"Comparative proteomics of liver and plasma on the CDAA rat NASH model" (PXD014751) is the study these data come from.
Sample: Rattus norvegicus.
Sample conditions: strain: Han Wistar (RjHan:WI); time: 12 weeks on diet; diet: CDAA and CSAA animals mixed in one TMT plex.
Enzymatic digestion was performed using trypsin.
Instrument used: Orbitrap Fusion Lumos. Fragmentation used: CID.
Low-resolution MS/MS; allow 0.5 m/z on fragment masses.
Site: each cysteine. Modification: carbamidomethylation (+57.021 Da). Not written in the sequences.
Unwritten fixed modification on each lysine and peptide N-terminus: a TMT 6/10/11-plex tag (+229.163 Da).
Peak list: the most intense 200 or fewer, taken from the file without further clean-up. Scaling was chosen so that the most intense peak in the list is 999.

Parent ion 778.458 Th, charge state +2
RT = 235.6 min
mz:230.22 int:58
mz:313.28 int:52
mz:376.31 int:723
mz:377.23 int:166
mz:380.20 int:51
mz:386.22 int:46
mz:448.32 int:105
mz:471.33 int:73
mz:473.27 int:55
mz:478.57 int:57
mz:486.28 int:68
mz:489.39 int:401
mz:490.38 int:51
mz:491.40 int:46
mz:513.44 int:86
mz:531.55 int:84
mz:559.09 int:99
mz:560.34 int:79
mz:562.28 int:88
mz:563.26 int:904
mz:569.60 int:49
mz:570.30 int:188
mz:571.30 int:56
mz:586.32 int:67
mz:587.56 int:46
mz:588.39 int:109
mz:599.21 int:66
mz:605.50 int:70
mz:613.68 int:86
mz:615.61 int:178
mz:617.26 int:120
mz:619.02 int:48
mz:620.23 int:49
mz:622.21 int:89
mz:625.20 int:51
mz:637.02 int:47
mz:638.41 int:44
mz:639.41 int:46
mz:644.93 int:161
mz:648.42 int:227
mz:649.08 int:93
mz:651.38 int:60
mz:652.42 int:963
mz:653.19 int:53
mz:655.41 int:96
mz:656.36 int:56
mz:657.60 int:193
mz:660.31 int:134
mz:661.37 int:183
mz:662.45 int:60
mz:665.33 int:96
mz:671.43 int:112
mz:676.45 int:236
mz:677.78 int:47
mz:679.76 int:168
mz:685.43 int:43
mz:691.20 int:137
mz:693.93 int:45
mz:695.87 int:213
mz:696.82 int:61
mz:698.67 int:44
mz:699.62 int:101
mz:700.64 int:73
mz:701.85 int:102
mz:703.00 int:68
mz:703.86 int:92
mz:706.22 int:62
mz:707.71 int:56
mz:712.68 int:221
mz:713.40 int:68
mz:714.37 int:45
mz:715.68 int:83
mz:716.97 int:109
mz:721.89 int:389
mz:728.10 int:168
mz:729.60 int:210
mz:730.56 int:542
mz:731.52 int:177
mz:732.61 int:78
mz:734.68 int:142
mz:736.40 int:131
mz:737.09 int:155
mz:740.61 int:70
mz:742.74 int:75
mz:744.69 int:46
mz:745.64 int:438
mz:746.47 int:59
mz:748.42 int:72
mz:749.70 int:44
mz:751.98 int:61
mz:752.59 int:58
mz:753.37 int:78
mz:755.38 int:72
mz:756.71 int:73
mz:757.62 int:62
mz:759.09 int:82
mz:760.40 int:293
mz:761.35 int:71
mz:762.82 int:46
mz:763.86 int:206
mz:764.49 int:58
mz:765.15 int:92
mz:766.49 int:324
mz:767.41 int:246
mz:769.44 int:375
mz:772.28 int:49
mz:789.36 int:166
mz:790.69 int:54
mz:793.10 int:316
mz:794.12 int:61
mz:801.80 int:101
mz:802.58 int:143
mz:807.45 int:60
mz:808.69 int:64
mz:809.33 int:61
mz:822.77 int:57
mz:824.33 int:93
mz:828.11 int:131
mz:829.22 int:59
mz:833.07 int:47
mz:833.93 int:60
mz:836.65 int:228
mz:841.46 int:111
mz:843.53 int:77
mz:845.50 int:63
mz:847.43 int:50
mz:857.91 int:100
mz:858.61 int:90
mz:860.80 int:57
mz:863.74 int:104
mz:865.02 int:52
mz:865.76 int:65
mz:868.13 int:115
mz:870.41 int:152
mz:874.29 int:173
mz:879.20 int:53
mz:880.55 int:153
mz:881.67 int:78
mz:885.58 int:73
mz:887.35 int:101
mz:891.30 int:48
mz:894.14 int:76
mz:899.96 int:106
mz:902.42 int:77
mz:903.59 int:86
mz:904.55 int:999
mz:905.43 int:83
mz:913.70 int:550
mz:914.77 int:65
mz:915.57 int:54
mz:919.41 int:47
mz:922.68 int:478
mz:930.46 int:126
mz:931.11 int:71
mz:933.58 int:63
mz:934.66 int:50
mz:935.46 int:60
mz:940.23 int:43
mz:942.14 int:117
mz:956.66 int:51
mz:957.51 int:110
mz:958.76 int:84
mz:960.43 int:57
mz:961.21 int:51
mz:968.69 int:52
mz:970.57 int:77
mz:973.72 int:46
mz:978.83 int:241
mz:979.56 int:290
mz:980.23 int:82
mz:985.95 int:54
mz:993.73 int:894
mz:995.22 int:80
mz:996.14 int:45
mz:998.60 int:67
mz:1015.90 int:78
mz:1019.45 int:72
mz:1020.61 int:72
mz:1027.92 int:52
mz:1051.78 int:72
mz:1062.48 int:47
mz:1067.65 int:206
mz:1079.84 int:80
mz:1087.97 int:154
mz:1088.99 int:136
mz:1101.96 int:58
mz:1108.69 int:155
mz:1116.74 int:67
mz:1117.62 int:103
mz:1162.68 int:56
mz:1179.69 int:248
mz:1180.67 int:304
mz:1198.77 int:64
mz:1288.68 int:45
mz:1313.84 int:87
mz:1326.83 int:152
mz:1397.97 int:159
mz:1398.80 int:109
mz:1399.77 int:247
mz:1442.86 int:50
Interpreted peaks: 376.31 y1 +K, 489.39 y2 +I, 652.42 y3 +Y, 880.55 y5 +LD, 993.73 y6 +L, 1108.69 y7 +D, 1179.69 y8 +A, 377.23 b1 +F, 448.32 b2 +A, 563.26 b3 +D, 676.45 b4 +L, 904.55 b6 +LD, 1067.65 b7 +Y, 1180.67 b8 +I, 471.33 y2-H2O, 648.42 a4, 769.44 precursor-H2O^2, 490.38 y2 isotope, 881.67 y5 isotope, 905.43 b6 isotope
Match: FADLLDYIK
Certainty: high
Lower-ranked matches: none close
Formula: C69[13C]8H120N12[15N]2O19
Cleavages seen: 7 of 8
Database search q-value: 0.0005
Termini: one end was not made by the enzyme